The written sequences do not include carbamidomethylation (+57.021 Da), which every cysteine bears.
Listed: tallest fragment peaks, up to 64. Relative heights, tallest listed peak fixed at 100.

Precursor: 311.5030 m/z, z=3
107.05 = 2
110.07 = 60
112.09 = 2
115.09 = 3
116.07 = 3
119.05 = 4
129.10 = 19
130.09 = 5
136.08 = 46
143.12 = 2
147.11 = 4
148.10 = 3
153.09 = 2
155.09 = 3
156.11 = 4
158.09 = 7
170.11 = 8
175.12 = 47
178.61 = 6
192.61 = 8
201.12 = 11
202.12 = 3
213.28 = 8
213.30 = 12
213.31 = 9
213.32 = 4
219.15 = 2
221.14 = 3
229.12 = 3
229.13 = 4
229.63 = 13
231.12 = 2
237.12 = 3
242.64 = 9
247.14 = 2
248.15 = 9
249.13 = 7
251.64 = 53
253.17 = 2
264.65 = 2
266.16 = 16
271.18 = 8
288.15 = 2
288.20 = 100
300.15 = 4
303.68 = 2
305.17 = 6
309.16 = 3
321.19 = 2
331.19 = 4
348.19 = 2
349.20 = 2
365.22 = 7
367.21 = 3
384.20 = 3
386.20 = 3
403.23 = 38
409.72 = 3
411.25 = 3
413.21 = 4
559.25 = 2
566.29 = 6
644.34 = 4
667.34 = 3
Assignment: HKTYDLR [98%]
Calculated mass: 931.4876 Da
Share of listed intensity explained: 59%
Cleavages seen: 5 of 6
Organism: Homo sapiens
Residues the ladder does not order: H1-K2
Ion assignments:
y2: 288.20
H immonium: 110.07
y1: 175.12
Y immonium: 136.08
y3: 403.23
b2: 266.16
int. DL-CO: 201.12
b2-H2O: 248.15
y2-NH3: 271.18
b2-NH3: 249.13
y1-NH3: 158.09
y4: 566.29
y5: 667.34
y3-NH3: 386.20
b3: 367.21
int. DL: 229.12
R-NH3 immonium: 112.09
b3-H2O: 349.20

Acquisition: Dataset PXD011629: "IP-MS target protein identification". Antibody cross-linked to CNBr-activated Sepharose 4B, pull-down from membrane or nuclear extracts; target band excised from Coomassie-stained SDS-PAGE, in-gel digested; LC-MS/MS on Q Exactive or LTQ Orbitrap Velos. The protein sample was treated with trypsin for digestion. Fragmentation: HCD.